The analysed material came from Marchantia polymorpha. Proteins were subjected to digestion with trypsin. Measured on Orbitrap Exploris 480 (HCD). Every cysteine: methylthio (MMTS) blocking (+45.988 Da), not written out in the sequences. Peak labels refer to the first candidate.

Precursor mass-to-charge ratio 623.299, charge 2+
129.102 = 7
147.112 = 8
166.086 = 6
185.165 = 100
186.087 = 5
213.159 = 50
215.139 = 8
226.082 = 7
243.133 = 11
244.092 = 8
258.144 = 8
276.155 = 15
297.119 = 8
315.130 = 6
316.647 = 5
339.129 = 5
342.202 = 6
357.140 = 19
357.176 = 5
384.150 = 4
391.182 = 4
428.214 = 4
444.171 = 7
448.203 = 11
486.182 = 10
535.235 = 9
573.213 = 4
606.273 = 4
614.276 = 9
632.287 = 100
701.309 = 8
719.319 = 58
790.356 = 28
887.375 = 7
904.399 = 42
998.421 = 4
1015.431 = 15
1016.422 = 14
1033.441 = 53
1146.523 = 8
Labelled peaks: {"185.165": "a2", "632.287": "y6", "719.319": "y7", "1033.441": "y10", "213.159": "b2", "904.399": "y9", "790.356": "y8", "357.140": "PSGD internal", "1015.431": "y10-H2O", "276.155": "y2", "1016.422": "y10-NH3", "243.133": "LE internal", "448.203": "y4", "486.182": "PSGDE internal", "535.235": "y5", "614.276": "y6-H2O", "215.139": "LE-CO internal", "258.144": "y2-H2O", "147.112": "y1", "297.119": "ENA-H2O internal", "1146.523": "y11", "701.309": "y7-H2O", "244.092": "EN internal", "226.082": "EN-H2O internal", "887.375": "y9-NH3", "129.102": "y1-H2O", "342.202": "b3", "315.130": "ENA internal", "316.647": "y6²⁺", "186.087": "NA internal", "357.176": "LEN internal", "428.214": "LENA internal", "391.182": "y3"}
Suggested sequence: VLENASPSGDEK
Confidence: secure
Competing matches: none
Formula: C51H84N14O22 | Explained intensity: 95% | Bonds covered: 11 of 11 | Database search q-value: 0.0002 | From protein: C2H2-type domain-containing protein (AXG93_2294s1380, A0A176WEI8) | Residues whose order the peaks leave open: none